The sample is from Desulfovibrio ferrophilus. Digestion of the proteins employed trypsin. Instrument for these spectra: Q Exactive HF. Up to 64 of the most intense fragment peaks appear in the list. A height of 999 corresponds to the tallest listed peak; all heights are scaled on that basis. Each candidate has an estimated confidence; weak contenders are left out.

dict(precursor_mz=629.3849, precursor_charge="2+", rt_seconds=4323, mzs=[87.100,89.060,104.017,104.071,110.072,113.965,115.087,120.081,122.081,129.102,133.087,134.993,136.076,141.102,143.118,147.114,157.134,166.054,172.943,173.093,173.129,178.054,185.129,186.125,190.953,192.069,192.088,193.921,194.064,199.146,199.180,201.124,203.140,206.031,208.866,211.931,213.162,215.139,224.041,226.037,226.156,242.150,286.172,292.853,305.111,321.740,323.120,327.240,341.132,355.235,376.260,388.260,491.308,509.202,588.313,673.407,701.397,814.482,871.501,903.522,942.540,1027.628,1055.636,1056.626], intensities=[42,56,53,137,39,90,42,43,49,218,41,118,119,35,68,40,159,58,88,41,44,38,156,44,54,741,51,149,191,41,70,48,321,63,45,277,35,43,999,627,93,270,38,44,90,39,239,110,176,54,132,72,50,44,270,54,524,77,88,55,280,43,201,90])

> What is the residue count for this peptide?
Residue count: 13.

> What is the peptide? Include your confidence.
ALGLPKAYGALIA [99%]

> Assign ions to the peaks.
136.076	immonium Y
157.134	a2
185.129	b2
203.140	y2
242.150	b3
327.240	a4
355.235	b4
588.313	int(PKAYGA)
814.482	b8
871.501	b9
903.522	y9
942.540	b10
1027.628	a11
1055.636	b11
1056.626	y11-NH3

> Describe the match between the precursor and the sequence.
Calc. m/z 629.3819, error +4.8 ppm.

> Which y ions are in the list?
y2 and y9.